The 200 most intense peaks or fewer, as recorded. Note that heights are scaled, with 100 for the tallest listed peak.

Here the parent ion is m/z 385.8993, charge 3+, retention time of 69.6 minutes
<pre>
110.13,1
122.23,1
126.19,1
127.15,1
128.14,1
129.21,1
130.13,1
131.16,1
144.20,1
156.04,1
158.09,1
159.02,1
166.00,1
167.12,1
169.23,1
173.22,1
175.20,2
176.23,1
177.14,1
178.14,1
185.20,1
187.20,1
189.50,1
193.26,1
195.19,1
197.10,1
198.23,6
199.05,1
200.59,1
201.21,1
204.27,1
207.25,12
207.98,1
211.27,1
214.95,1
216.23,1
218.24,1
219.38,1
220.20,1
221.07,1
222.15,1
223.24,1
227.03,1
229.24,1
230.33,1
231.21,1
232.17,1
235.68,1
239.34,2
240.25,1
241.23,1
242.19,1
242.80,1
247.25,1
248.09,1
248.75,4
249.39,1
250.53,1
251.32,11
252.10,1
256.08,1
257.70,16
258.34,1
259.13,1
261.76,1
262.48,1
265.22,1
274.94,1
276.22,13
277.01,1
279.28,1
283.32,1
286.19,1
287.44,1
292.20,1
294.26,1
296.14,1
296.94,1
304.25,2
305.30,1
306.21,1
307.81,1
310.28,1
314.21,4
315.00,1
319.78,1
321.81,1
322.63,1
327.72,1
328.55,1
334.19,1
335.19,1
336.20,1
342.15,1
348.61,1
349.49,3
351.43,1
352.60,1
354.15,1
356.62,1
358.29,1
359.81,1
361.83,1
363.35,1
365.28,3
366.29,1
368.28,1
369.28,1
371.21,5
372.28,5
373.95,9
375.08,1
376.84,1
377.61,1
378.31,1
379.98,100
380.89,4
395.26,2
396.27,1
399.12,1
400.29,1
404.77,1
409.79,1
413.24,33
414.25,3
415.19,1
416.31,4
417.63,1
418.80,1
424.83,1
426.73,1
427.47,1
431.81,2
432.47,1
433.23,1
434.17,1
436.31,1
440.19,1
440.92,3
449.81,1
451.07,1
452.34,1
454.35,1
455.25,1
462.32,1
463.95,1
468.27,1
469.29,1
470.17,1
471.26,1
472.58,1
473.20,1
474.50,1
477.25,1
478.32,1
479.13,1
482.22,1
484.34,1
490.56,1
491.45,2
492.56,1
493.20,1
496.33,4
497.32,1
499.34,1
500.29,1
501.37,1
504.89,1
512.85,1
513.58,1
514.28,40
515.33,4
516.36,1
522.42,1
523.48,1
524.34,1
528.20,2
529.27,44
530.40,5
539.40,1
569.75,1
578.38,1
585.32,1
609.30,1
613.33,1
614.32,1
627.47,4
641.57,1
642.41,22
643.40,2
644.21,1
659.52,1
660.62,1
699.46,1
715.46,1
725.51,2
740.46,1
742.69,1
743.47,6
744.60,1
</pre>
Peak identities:
y3²⁺ 207.25
y4-H2O²⁺ 248.75
y4²⁺ 257.70
y2 276.22
y5²⁺ 314.21
y6²⁺ 371.21
b4²⁺ 372.28
p-H2O³⁺ 379.98
y3-H2O 395.26
y3-H2O M+1 396.27
y3 413.24
y3 M+1 414.25
b1 416.31
b5²⁺ 440.92
y4-H2O 496.33
y4-H2O M+1 497.32
y4 514.28
y4 M+1 515.33
b2 529.27
b2 M+1 530.40
y5 627.47
b3 642.41
b3 M+1 643.40
b4 743.47
b4 M+1 744.60
Peptide matches:
1. [TMT6plex]-WLLTHTR, high
PTMs: a TMT 6/10/11-plex tag on the N-terminus
Calculated mass: 1154.6763 Da
Mass error: -0.2 ppm
Bond coverage: 5 of 6
Source protein: Phosphoenolpyruvate synthase (PAPYR_4455, A0ABQ8UQ76)
Location: 1513-1519
Protein's organism: Paratrimastix pyriformis
Measured neutral mass: 1154.676 Da
Residues whose order the peaks leave open: T6-R7

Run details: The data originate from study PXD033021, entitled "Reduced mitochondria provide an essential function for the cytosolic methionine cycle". This one is from Paratrimastix pyriformis. Conditions of this sample: material: cells; tmt channels: differential centrifugation subcellular fractions (LOPIT). Digest: trypsin. For these measurements the instrument was Orbitrap Fusion and fragmentation was done by CID. Fragment m/z values are accurate only to about 0.5.